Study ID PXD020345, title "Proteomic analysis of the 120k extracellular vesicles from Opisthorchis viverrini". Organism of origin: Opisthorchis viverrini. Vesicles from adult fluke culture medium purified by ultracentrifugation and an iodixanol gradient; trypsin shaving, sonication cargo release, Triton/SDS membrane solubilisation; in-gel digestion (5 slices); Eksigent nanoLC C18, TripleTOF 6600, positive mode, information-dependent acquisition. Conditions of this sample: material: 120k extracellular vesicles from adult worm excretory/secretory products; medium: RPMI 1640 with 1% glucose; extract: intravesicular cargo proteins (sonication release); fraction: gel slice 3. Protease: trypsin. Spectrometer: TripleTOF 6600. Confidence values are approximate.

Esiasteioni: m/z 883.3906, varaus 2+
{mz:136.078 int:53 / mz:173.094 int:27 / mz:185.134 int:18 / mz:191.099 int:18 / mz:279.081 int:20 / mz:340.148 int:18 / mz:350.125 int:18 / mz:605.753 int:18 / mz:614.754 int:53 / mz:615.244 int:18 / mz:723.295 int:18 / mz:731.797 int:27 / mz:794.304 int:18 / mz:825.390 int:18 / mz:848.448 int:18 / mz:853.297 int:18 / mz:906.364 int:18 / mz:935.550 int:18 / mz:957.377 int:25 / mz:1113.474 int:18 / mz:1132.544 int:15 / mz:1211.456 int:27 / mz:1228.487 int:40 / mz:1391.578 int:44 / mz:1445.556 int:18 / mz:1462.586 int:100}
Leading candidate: QYHSDYYGVDYAIAT
Certainty: high, 99%
Mods: none
Calculated mass: 1764.7631 Da
Mass error: +2.0 ppm
Explained intensity: 72%
Bonds covered: 7 of 14
Stretches of unproven order: Q1-Y6, G8-V9, A14-T15
Fragment assignments:
- imm(Y), 136.078
- y_2-18, 173.094
- y_2, 191.099
- b_10-18^2, 605.753
- b_10^2, 614.754
- b_12-17^2, 723.295
- b_12^2, 731.797
- b_6, 794.304
- b_7, 957.377
- b_9, 1113.474
- b_10-17, 1211.456
- b_10, 1228.487
- b_11, 1391.578
- b_12-17, 1445.556
- b_12, 1462.586